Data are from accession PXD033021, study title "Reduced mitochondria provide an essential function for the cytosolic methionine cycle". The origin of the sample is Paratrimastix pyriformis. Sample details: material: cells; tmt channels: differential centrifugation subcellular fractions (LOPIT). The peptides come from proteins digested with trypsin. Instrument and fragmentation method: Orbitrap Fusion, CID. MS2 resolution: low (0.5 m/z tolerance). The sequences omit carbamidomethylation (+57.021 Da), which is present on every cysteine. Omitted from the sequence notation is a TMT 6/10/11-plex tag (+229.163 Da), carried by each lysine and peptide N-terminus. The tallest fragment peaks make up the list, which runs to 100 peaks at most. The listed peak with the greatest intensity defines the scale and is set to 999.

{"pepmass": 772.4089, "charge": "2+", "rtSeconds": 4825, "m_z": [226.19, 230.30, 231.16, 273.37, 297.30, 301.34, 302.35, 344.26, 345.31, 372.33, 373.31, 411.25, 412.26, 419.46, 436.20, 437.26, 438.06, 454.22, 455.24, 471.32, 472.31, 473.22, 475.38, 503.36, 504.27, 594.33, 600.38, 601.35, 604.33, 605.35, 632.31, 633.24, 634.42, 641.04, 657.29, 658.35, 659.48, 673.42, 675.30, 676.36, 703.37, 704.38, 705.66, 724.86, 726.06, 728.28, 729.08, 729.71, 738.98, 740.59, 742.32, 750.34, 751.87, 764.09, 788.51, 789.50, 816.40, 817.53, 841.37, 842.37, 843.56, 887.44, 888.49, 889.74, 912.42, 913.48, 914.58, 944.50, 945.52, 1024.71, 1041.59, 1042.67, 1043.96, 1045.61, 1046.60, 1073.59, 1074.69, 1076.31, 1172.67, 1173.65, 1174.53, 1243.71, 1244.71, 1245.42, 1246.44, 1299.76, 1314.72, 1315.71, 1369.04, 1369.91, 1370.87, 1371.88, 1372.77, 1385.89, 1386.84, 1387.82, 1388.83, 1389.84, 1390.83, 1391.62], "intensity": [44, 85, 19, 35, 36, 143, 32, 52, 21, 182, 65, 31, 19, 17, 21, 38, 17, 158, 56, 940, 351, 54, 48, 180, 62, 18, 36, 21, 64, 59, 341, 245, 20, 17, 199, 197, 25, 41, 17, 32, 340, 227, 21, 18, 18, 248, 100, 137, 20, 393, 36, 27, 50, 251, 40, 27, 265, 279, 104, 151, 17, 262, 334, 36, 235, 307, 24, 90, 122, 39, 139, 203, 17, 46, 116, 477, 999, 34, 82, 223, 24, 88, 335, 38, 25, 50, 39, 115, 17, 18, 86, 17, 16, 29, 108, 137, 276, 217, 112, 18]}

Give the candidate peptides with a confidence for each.
  AAMEALAGEPQAR - high, 99%

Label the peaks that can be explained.
301.34	b1
344.26	a2
372.33	b2
373.31	b2 M+1
454.22	y4-NH3
455.24	y4-NH3 M+1
471.32	y4
472.31	y4 M+1
475.38	a3
503.36	b3
504.27	b3 M+1
600.38	y5
604.33	a4
632.31	b4
657.29	y6
703.37	b5
728.28	y7
788.51	a6
816.40	b6
841.37	y8
887.44	b7
912.42	y9
944.50	b8
1041.59	y10
1045.61	a9
1073.59	b9
1172.67	y11
1243.71	y12

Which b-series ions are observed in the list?
b1, b2, b3, b4, b5, b6, b7, b8 and b9.